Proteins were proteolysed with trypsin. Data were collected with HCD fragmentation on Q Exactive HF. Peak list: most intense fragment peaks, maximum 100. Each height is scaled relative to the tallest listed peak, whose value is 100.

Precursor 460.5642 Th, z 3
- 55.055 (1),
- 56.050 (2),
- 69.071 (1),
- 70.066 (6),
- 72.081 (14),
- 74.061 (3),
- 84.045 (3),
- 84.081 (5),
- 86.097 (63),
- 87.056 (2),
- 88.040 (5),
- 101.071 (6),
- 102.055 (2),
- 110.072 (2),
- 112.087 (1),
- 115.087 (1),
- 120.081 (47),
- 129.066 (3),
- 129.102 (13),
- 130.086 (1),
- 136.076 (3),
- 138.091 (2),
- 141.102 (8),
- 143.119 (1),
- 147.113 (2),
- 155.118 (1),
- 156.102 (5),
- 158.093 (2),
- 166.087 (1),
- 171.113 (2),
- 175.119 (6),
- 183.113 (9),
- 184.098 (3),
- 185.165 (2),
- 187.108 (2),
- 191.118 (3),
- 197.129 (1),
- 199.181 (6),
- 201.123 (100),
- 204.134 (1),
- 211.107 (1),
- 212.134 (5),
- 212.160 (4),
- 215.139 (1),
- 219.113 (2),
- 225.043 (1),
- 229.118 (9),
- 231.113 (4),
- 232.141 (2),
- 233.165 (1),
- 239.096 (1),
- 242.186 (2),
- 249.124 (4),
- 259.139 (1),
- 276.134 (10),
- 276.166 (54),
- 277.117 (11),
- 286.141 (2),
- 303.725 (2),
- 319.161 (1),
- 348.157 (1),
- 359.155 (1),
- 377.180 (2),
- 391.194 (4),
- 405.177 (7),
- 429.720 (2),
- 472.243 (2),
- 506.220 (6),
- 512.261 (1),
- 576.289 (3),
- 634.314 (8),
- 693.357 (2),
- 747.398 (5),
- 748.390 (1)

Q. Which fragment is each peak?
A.
y1 +R	175.119
y2 +T	276.166
y3 +D	391.194
y4 +D	506.220
y5 +K	634.314
y6 +I	747.398
y8^2+ +FE	512.261
y10^2+ +GA	576.289
b2 +DL	229.118
b3 +G	286.141
y1-NH3	158.093
y2-NH3	259.139
y7-H2O^2+	429.720
b2-H2O	211.107
a1	88.040
a2	201.123
internal GA-CO	101.071
internal GA	129.066
internal LG-CO	143.119
internal LG	171.113
internal AF-CO	191.118
internal AF	219.113
internal IK	242.186
internal FE-CO	249.124
internal GAF	276.134
internal FE	277.117
internal AFE	348.157
internal KDD	359.155
internal GAFE	405.177
internal IKDD	472.243
imm T	74.061
imm E-H2O	84.045
imm K-NH3	84.081
imm L/I	86.097
imm E	102.055
imm R-NH3	112.087
imm F	120.081

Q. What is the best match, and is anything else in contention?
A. DLGAFEIKDDTR (very strong)

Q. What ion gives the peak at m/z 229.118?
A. Peak m/z 229.118 -> b2: the first 2 residues (DL), charge 1+.

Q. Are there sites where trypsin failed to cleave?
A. 1 missed, following K8.

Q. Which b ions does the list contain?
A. b2 and b3.